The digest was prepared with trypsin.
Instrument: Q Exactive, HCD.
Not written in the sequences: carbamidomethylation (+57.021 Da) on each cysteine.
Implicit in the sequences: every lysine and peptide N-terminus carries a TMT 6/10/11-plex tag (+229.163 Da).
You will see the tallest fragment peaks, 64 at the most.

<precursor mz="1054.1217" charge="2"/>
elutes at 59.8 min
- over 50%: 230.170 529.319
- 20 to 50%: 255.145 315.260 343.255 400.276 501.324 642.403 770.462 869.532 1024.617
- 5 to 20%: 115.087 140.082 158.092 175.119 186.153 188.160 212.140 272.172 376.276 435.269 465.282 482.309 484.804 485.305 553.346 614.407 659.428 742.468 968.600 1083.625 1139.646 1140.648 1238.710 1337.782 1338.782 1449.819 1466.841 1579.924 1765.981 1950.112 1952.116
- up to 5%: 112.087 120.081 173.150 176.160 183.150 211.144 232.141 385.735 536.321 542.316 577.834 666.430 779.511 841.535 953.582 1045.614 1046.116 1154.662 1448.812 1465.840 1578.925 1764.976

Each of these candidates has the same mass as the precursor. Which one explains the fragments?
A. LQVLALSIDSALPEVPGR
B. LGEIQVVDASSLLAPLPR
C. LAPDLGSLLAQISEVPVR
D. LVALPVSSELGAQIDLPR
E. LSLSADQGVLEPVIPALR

LGEIQVVDASSLLAPLPR, option B.

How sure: very strong, 99%
Fragment assignments: Imm-R-NH3 (112.087) | y1-NH3 (158.092) | y1 (175.119) | int PL-CO (183.150) | int PL (211.144) | cleaved tag (230.170) | y2-NH3 (255.145) | y2 (272.172) | a1 (315.260) | b1 (343.255) | b2 (400.276) | y4-NH3 (465.282) | y4 (482.309) | a3 (501.324) | b3 (529.319) | y5-NH3 (536.321) | y5 (553.346) | a4 (614.407) | b4 (642.403) | y6 (666.430) | a5 (742.468) | b5 (770.462) | y7 (779.511) | a6 (841.535) | b6 (869.532) | y9 (953.582) | b7 (968.600) | y10 (1024.617) | precursor-NH3 2+ (1045.614) | precursor-NH3 2+ 13C (1046.116) | b8 (1083.625) | y11 (1139.646) | y11 13C (1140.648) | b9 (1154.662) | y12 (1238.710) | y13 (1337.782) | y13 13C (1338.782) | y14-NH3 (1448.812) | y14-NH3 13C (1449.819) | y14 (1465.840) | y14 13C (1466.841) | y15 (1578.925) | y15 13C (1579.924) | y17 (1764.976) | y17 13C (1765.981)